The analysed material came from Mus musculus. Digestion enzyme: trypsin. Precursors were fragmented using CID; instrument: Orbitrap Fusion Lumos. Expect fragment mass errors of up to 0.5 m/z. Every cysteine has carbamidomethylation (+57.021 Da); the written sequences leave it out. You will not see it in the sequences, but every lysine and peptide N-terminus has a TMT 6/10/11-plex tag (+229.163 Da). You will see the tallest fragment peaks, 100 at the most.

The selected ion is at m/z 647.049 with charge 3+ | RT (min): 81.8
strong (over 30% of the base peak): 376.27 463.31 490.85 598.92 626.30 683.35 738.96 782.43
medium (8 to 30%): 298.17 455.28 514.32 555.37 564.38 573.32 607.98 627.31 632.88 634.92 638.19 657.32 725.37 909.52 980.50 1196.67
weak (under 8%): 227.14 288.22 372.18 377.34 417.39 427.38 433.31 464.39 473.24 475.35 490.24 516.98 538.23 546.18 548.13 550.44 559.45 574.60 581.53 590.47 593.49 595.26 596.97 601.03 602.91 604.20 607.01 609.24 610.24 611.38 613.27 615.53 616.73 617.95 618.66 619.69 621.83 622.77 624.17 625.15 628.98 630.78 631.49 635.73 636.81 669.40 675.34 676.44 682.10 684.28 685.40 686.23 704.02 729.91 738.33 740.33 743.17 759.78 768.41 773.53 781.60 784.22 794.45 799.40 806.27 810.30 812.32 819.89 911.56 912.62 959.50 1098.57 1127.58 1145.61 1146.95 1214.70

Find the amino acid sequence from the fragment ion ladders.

The precursor has m/z 647.049 and charge 3+, which gives a neutral mass of 1938.125 Da.

Stepping through the y ions from the C-terminus, beginning from water plus a proton (19.018):
y1 376.27: +357.25 = K(+229.16)
y2 463.31: +87.04 = S
y3 626.30: +162.99 = Y
y4 725.37: +99.07 = V
y6 959.50: +234.13 = perhaps A + Y, or F + S, or H + P, or M(+15.99) + S (order unknown)
From the final y ion to the full peptide (MH+): 979.63 = an unresolved gap

b series, read from the N-terminus, beginning at a proton (1.007):
b 555.37: +554.36 = an unresolved gap
b 683.35: +127.98 = Q
b 909.52: +226.17 = perhaps E + P, or L/I + L/I (order unknown)
b 980.50: +70.98 = A
b 1127.58: +147.08 = F
b 1214.70: +87.12 = S

From these steps alone: <554.36>Q<226.17>AFSVYSK.

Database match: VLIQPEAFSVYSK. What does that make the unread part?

554.36 Da is [TMT6plex]-VLI, whose residues add up to 554.399.
226.17 Da is PE, whose residues add up to 226.095.
Whole peptide: calculated 1938.123 Da, measured 1938.125.

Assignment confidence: 99%
Fragment annotation: 376.27 (y1+ +K), 463.31 (y2+ +S), 626.30 (y3+ +Y), 725.37 (y4+ +V), 959.50 (y6+ +FS), 628.98 (y9++ +PEA), 555.37 (b3+ +VLI), 683.35 (b4+ +Q), 909.52 (b6+ +PE), 455.28 (b6++), 980.50 (b7+ +A), 490.85 (b7++), 1127.58 (b8+ +F), 564.38 (b8++), 1214.70 (b9+ +S), 607.98 (b9++), 657.32 (b10++ +V), 738.96 (b11++ +Y), 782.43 (b12++ +S), 1196.67 (b9-H2O+), 598.92 (b9-H2O++), 729.91 (b11-H2O++), 377.34 (y1+ isotope), 464.39 (y2+ isotope), 627.31 (y3+ isotope), 684.28 (b4+ isotope)